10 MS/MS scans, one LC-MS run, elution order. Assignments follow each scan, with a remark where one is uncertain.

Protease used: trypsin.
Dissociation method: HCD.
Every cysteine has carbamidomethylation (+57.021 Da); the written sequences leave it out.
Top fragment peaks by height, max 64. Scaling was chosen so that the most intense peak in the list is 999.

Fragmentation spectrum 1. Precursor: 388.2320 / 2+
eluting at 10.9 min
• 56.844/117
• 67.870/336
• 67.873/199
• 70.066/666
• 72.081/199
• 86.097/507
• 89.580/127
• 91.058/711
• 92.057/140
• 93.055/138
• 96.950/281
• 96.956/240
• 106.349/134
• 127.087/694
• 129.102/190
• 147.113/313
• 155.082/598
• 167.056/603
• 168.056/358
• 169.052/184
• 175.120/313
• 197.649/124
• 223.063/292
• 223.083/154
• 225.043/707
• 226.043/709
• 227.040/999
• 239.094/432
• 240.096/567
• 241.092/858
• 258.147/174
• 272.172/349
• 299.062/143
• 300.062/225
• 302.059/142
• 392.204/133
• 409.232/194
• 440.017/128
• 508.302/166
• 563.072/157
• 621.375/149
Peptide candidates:
#1 GPLVHPR 99%
Modified residues: none | Calculated monoisotopic mass: 774.4501 Da | Precursor mass error: -0.8 ppm | Residues the ladder does not order: G1-P2
Peak labels: 175.12 -> y1; 272.17 -> y2; 409.23 -> y3; 508.30 -> y4; 155.08 -> b2; 392.20 -> y3-NH3; 127.09 -> a2; 70.07 -> imm(P); 72.08 -> imm(V); 86.10 -> imm(L/I)

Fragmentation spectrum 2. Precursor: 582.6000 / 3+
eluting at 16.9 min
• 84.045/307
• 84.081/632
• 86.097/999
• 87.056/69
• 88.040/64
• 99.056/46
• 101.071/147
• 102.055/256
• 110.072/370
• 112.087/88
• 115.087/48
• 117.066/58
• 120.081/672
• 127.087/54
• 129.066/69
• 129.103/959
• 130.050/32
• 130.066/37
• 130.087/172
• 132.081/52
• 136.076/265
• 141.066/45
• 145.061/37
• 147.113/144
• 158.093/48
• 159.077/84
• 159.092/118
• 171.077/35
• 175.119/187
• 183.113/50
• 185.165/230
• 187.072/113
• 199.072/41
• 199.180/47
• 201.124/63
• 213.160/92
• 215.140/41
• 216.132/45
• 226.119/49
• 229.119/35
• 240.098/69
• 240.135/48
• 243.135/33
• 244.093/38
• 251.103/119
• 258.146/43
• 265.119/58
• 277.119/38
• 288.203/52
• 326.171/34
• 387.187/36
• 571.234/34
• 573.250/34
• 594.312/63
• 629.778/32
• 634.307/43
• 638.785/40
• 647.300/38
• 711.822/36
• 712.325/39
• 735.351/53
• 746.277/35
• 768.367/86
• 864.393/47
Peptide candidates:
#1 SKGEGEFFESDKEEK 90%
Modified residues: none | Calculated monoisotopic mass: 1744.7792 Da | Precursor mass error: -0.6 ppm | Residues the ladder does not order: S1-K2, G3-F8, S10-E14
Peak labels: 147.11 -> y1; 735.35 -> y6; 864.39 -> y7; 216.13 -> b2; 129.10 -> y1-H2O; 130.09 -> y1-NH3; 258.15 -> y2-H2O; 130.07 -> y2-NH3++; 387.19 -> y3-H2O; 571.23 -> b6-NH3; 84.05 -> imm(E-H2O); 84.08 -> imm(K-NH3); 88.04 -> imm(D); 102.06 -> imm(E); 120.08 -> imm(F)

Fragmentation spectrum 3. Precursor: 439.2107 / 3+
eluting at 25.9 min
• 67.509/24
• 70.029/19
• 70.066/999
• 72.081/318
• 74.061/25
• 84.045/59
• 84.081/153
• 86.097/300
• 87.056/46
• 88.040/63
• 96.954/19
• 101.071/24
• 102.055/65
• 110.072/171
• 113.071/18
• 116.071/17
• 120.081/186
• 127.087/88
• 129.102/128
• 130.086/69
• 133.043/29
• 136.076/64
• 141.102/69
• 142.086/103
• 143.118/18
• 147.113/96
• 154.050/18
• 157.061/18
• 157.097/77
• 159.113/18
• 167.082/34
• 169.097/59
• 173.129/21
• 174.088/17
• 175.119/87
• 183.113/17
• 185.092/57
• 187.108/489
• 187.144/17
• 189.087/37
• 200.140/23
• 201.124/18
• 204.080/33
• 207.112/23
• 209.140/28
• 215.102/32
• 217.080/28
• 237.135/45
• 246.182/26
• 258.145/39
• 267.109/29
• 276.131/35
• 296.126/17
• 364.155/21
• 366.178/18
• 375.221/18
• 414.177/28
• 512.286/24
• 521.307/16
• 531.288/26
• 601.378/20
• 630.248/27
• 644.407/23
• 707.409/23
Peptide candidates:
#1 DVPSEFEHVEK 80%
Peak labels: 147.11 -> y1; 74.06 -> y1++; 375.22 -> y3; 512.29 -> y4; 215.10 -> b2; 129.10 -> y1-H2O; 130.09 -> y1-NH3; 258.15 -> y2-H2O; 88.04 -> a1; 187.11 -> a2; 157.10 -> int. PS-CO; 167.08 -> int. PS-H2O; 185.09 -> int. PS; 189.09 -> int. SE-CO; 209.14 -> int. HV-CO; 217.08 -> int. SE; 237.14 -> int. HV; 267.11 -> int. EH; 366.18 -> int. EHV; 414.18 -> int. FEH; 70.07 -> imm(P); 72.08 -> imm(V); 84.05 -> imm(E-H2O); 84.08 -> imm(K-NH3); 102.06 -> imm(E); 110.07 -> imm(H); 120.08 -> imm(F)

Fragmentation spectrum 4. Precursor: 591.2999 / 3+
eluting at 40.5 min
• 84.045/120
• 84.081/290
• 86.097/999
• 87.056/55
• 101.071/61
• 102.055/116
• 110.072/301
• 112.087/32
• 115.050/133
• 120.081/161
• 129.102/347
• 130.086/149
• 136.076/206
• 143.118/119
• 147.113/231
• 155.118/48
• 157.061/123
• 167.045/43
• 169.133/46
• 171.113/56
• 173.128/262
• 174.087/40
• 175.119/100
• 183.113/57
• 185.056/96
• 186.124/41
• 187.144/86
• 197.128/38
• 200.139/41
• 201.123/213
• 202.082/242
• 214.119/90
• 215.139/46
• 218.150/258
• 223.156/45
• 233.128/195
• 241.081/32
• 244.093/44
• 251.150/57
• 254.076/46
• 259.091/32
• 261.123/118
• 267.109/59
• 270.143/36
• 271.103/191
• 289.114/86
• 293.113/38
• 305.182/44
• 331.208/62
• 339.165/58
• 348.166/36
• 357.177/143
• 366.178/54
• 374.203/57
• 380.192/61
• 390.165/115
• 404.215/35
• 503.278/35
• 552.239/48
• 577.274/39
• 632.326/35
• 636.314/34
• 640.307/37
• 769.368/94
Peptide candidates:
#1 SNSLVPYELHEVADAK 99%
Modified residues: none | Calculated monoisotopic mass: 1770.8788 Da | Precursor mass error: -0.5 ppm | Residues the ladder does not order: S1-N2, L4-V5, P6-H10, A13-D14
Peak labels: 147.11 -> y1; 218.15 -> y2; 404.22 -> y4; 503.28 -> y5; 632.33 -> y6; 636.31 -> y11++; 202.08 -> b2; 289.11 -> b3; 129.10 -> y1-H2O; 130.09 -> y1-NH3; 200.14 -> y2-H2O; 201.12 -> y2-NH3; 185.06 -> b2-NH3; 271.10 -> b3-H2O; 769.37 -> b14-NH3++; 174.09 -> a2; 261.12 -> a3; 143.12 -> int. VA-CO; 169.13 -> int. VP-CO; 171.11 -> int. VA; 197.13 -> int. VP; 223.16 -> int. LH-CO; 251.15 -> int. LH; 267.11 -> int. HE; 293.11 -> int. YE; 348.17 -> int. HEV-H2O; 357.18 -> int. VADA; 366.18 -> int. HEV; 380.19 -> int. ELH; 390.17 -> int. PYE; 640.31 -> int. PYELH; 84.05 -> imm(E-H2O); 84.08 -> imm(K-NH3); 86.10 -> imm(L/I); 87.06 -> imm(N); 102.06 -> imm(E); 110.07 -> imm(H); 136.08 -> imm(Y)

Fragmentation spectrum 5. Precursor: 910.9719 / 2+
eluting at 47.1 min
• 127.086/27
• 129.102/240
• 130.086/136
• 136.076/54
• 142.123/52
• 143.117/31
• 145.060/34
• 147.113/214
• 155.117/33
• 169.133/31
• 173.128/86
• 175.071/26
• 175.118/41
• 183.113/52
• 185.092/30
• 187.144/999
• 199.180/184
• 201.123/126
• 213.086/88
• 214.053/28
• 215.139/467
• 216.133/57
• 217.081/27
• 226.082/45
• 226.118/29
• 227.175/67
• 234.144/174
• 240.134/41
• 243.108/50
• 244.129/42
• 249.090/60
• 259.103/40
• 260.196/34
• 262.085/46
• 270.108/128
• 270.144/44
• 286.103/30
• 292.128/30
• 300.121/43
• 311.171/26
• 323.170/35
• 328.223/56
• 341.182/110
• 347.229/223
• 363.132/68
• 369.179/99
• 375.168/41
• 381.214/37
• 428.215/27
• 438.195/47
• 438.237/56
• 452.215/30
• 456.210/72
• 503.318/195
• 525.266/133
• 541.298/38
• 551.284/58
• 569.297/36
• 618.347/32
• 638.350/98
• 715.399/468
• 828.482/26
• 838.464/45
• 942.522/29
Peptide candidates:
#1 TILSSETM(ox)NIPDGVSIK 99%
Modified residues: oxidation on M8 | Calculated monoisotopic mass: 1819.9237 Da | Precursor mass error: +3.0 ppm | Residues the ladder does not order: T1-I2, S4-M8, G13-V14
Peak labels: 147.11 -> y1; 260.20 -> y2; 347.23 -> y3; 503.32 -> y5; 618.35 -> y6; 715.40 -> y7; 828.48 -> y8; 942.52 -> y9; 215.14 -> b2; 328.22 -> b3; 129.10 -> y1-H2O; 130.09 -> y1-NH3; 187.14 -> a2; 173.13 -> int. LS-CO; 175.07 -> int. SS; 183.11 -> int. LS-H2O; 185.09 -> int. PD-CO; 199.18 -> int. IL-CO; 201.12 -> int. LS; 213.09 -> int. PD; 217.08 -> int. SE; 226.12 -> int. GVS-H2O; 227.18 -> int. IL; 244.13 -> int. GVS; 249.09 -> int. TM(ox); 262.09 -> int. M(ox)N; 270.11 -> int. PDG; 363.13 -> int. TM(ox)N; 369.18 -> int. PDGV; 375.17 -> int. M(ox)NI; 456.21 -> int. PDGVS; 569.30 -> int. PDGVSI

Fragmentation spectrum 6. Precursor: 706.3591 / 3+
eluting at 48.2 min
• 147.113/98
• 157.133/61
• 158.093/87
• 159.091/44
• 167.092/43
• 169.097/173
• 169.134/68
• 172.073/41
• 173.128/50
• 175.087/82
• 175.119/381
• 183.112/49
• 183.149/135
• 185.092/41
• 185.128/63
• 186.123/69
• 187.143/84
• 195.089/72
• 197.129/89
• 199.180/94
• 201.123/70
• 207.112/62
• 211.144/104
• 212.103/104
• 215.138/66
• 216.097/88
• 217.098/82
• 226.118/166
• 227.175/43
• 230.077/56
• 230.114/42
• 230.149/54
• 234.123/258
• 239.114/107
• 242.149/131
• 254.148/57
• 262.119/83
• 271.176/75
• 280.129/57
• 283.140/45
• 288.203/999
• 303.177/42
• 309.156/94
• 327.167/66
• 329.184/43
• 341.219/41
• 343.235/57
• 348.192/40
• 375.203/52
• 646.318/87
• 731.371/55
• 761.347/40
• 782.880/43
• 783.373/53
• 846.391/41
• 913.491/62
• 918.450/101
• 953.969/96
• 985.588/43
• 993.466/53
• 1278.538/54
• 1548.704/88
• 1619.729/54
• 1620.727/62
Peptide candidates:
#1 LPAGTIAYLANRDDNEDLR 90%
Modified residues: none | Calculated monoisotopic mass: 2116.0549 Da | Precursor mass error: +0.3 ppm | Residues the ladder does not order: L1-P2, G4-I6, A7-D13, N15-D17
Peak labels: 175.12 -> y1; 288.20 -> y2; 646.32 -> y5; 761.35 -> y6; 782.88 -> y13++; 918.45 -> y16++; 953.97 -> y17++; 211.14 -> b2; 158.09 -> y1-NH3; 271.18 -> y2-NH3; 183.15 -> a2; 212.10 -> int. AGT-H2O; 226.12 -> int. PAG; 230.11 -> int. AGT; 327.17 -> int. PAGT; 348.19 -> int. IAY

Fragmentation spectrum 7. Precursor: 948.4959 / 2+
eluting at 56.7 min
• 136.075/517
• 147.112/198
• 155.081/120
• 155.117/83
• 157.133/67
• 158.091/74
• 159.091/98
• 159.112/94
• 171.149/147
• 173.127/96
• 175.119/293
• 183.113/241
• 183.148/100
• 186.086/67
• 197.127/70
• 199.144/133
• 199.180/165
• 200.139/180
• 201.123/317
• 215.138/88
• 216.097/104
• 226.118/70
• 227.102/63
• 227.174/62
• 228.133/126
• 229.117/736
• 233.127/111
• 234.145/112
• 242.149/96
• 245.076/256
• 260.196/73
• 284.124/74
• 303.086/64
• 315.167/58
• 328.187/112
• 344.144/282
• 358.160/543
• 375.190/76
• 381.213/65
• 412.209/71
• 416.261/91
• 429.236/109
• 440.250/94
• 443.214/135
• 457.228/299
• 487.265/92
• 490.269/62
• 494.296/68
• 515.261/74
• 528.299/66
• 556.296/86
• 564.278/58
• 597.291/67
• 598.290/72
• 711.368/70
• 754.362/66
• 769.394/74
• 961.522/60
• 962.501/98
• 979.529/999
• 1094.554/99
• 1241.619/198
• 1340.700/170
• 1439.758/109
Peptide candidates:
#1 LDEVVVFDPLSHEQLR 99%
Modified residues: none | Calculated monoisotopic mass: 1894.9789 Da | Precursor mass error: -0.9 ppm | Residues the ladder does not order: L1-D2, P9-L10, S11-E13, Q14-L15
Peak labels: 175.12 -> y1; 416.26 -> y3; 769.39 -> y6; 979.53 -> y8; 490.27 -> y8++; 1094.55 -> y9; 1241.62 -> y10; 1340.70 -> y11; 1439.76 -> y12; 229.12 -> b2; 358.16 -> b3; 457.23 -> b4; 556.30 -> b5; 158.09 -> y1-NH3; 961.52 -> y8-H2O; 962.50 -> y8-NH3; 201.12 -> a2; 429.24 -> a4; 528.30 -> a5; 171.15 -> int. VV-CO; 199.14 -> int. VV; 242.15 -> int. QL; 245.08 -> int. DE; 328.19 -> int. EVV; 344.14 -> int. DEV; 443.21 -> int. DEVV; 564.28 -> int. PLSHE

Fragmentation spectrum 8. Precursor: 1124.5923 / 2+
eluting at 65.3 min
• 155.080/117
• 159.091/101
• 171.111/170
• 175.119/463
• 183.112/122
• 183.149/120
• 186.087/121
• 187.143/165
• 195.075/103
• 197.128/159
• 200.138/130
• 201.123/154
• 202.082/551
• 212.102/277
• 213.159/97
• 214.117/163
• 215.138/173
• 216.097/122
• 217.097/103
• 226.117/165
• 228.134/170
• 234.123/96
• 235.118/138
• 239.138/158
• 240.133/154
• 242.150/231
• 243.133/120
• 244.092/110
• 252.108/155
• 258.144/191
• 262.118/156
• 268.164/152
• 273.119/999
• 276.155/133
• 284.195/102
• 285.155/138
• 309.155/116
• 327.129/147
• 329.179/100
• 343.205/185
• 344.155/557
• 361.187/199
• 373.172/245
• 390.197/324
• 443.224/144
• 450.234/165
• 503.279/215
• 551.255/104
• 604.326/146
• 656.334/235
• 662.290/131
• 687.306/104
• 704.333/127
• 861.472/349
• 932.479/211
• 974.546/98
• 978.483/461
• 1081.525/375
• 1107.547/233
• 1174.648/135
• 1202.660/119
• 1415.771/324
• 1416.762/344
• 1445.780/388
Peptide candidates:
#1 SNAAVNFVKDDLIGSLTLNEK 99%
Modified residues: none | Calculated monoisotopic mass: 2247.1747 Da | Precursor mass error: -2.1 ppm | Residues the ladder does not order: S1-N2, N6-F7, K9-D10, D11-L12, G14-L16, E20-K21
Peak labels: 276.16 -> y2; 390.20 -> y3; 503.28 -> y4; 604.33 -> y5; 861.47 -> y8; 974.55 -> y9; 1202.66 -> y11; 1445.78 -> y13; 202.08 -> b2; 273.12 -> b3; 344.16 -> b4; 443.22 -> b5; 704.33 -> b7; 258.14 -> y2-H2O; 373.17 -> y3-NH3; 327.13 -> b4-NH3; 687.31 -> b7-NH3; 242.15 -> int. AAV; 284.20 -> int. LIG; 285.16 -> int. AVN; 329.18 -> int. TLN; 361.19 -> int. VNF

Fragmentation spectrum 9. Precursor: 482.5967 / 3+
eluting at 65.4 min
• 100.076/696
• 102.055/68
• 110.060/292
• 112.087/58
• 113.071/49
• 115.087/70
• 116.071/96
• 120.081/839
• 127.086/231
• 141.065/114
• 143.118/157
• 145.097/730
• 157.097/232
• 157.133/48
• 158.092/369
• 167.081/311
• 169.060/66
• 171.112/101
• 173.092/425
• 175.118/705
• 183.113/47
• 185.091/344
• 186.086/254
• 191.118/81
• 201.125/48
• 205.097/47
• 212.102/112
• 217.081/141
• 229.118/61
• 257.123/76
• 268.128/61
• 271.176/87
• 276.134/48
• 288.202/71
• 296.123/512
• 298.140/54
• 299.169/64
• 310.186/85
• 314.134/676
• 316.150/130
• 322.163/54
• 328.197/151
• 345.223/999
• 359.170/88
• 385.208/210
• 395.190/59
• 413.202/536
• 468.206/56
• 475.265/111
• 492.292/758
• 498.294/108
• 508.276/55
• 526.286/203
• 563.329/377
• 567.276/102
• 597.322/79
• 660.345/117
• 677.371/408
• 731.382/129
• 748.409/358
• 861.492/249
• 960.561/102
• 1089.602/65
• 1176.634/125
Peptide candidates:
#1 ATPSEVLANAFGLR 99%
Modified residues: none | Calculated monoisotopic mass: 1444.7674 Da | Precursor mass error: +0.6 ppm | Residues the ladder does not order: A1-T2
Peak labels: 175.12 -> y1; 288.20 -> y2; 345.22 -> y3; 492.29 -> y4; 563.33 -> y5; 677.37 -> y6; 748.41 -> y7; 861.49 -> y8; 960.56 -> y9; 1089.60 -> y10; 1176.63 -> y11; 173.09 -> b2; 158.09 -> y1-NH3; 271.18 -> y2-NH3; 328.20 -> y3-NH3; 475.27 -> y4-NH3; 660.35 -> y6-NH3; 731.38 -> y7-NH3; 468.21 -> b5-H2O; 567.28 -> b6-H2O; 145.10 -> a2; 143.12 -> int. GL-CO; 157.10 -> int. PS-CO; 167.08 -> int. PS-H2O; 171.11 -> int. GL; 185.09 -> int. PS; 186.09 -> int. AN; 201.13 -> int. EV-CO; 205.10 -> int. FG; 217.08 -> int. SE; 229.12 -> int. EV; 257.12 -> int. ANA; 276.13 -> int. AFG; 296.12 -> int. PSE-H2O; 298.14 -> int. SEV-H2O; 299.17 -> int. LAN; 314.13 -> int. PSE; 316.15 -> int. SEV; 413.20 -> int. PSEV; 526.29 -> int. PSEVL; 597.32 -> int. PSEVLA; 102.06 -> imm(E); 112.09 -> imm(R-NH3); 120.08 -> imm(F)

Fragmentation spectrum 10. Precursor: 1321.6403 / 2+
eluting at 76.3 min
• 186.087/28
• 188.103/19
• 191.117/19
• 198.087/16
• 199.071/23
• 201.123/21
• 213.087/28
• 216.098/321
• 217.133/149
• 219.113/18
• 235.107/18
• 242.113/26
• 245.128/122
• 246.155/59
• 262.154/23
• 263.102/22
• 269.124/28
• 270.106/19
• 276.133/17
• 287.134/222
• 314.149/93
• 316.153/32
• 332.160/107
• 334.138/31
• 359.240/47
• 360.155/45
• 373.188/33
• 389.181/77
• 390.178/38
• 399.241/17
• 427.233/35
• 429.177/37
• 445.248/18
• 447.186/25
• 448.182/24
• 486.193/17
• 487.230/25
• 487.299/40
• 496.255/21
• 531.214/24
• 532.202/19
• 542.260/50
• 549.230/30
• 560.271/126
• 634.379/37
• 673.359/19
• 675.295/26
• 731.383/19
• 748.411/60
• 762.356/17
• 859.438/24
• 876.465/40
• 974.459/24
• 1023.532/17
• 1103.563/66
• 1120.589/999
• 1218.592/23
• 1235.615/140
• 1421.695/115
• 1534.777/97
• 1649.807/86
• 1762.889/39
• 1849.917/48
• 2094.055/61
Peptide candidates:
#1 TNAFDPFSLDLWDPFQNFQLAR 99%
Modified residues: none | Calculated monoisotopic mass: 2641.2601 Da | Precursor mass error: +2.2 ppm | Residues the ladder does not order: T1-N2, F4-D5, P6-F7, N17-F18, A21-R22
Peak labels: 246.16 -> y2; 359.24 -> y3; 487.30 -> y4; 748.41 -> y6; 876.47 -> y7; 1023.53 -> y8; 1120.59 -> y9; 1235.62 -> y10; 1421.70 -> y11; 1534.78 -> y12; 1649.81 -> y13; 1762.89 -> y14; 1849.92 -> y15; 2094.06 -> y17; 216.10 -> b2; 287.13 -> b3; 549.23 -> b5; 731.38 -> y6-NH3; 859.44 -> y7-NH3; 1103.56 -> y9-NH3; 1218.59 -> y10-NH3; 198.09 -> b2-H2O; 199.07 -> b2-NH3; 269.12 -> b3-H2O; 270.11 -> b3-NH3; 531.21 -> b5-H2O; 532.20 -> b5-NH3; 188.10 -> a2; 186.09 -> int. NA; 191.12 -> int. AF-CO; 201.12 -> int. SL; 213.09 -> int. DP; 217.13 -> int. PF-CO; 219.11 -> int. AF; 235.11 -> int. FS; 245.13 -> int. PF; 263.10 -> int. FD; 276.13 -> int. FQ; 314.15 -> int. PFS-H2O; 332.16 -> int. PFS; 334.14 -> int. AFD; 360.16 -> int. FDP; 373.19 -> int. PFQ; 390.18 -> int. FQN; 447.19 -> int. DPFS; 448.18 -> int. NAFD; 487.23 -> int. PFQN; 560.27 -> int. PFSLD; 673.36 -> int. PFSLDL; 762.36 -> int. PFQNFQ